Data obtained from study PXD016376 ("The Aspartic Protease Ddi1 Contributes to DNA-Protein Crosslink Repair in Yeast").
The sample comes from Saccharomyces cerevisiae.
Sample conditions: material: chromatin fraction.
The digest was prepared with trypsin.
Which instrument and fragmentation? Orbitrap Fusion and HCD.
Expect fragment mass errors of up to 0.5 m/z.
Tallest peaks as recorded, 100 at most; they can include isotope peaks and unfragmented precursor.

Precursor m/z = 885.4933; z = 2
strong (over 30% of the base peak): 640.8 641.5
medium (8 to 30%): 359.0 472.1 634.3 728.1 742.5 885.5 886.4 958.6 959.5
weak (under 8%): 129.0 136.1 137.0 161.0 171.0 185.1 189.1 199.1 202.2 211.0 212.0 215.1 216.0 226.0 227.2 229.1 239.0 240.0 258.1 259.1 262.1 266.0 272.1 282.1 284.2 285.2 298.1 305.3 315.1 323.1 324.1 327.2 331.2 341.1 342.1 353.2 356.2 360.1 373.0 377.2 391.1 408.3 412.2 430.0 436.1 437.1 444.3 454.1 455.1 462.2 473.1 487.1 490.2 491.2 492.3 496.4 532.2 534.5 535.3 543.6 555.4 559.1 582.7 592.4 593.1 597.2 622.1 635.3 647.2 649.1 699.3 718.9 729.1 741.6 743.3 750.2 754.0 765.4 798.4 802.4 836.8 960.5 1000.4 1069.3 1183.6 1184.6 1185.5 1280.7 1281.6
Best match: TSSTLPPQPGAVPALAPR[Label:13C(6)15N(4)] [99%]
Elemental formula: C72[13C]6H130N18[15N]4O24
Mass error: +0.5 ppm
Explained intensity: 32%
Backbone bonds with an ion: 9 of 17
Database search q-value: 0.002
Organism: Saccharomyces cerevisiae
Neutral mass: 1768.972 Da
Annotated peaks: 161.0 a_2, 171.0 b_2-H2O, 185.1 y_1, 189.1 b_2, 258.1 b_3-H2O, 282.1 y_2, 353.2 y_3, 359.0 b_4-H2O, 360.1 b_4-H2O isotope, 377.2 b_4, 462.2 a_5, 472.1 b_5-H2O, 473.1 b_5-H2O isotope, 490.2 b_5, 634.3 y_6, 635.3 y_6 isotope, 640.8 y_13++, 958.6 y_10, 959.5 y_10 isotope, 1183.6 y_12, 1184.6 y_12 isotope, 1280.7 y_13